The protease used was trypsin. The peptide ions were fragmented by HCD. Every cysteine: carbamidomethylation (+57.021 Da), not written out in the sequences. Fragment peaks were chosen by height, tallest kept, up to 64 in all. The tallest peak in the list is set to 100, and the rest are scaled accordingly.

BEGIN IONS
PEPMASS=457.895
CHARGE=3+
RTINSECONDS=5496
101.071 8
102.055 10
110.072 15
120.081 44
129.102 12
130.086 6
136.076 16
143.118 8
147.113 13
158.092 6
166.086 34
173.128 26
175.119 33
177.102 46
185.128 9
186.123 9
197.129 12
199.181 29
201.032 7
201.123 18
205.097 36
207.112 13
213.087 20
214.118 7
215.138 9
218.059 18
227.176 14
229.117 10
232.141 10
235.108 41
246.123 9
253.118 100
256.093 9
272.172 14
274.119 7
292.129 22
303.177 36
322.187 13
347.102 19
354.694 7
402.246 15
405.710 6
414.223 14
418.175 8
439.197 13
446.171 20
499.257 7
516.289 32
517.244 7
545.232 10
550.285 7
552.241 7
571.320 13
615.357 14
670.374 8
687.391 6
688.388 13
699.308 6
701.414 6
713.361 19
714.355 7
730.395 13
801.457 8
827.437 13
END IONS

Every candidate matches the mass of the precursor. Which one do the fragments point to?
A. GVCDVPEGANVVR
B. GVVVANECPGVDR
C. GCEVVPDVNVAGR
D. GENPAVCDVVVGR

Chosen: C (GCEVVPDVNVAGR). b and y ions matched to peaks: 2 for A, 1 for B, 11 for C and 2 for D.

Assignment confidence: 99%
Matched peaks:
imm E: 102.055
y1-NH3: 158.092
y1: 175.119
b2: 218.059
y2: 232.141
y3: 303.177
b3: 347.102
y4: 402.246
y8-NH3++: 405.710
y8++: 414.223
a4: 418.175
b4: 446.171
y5-NH3: 499.257
y5: 516.289
y6: 615.357
y7-NH3: 713.361
y8: 827.437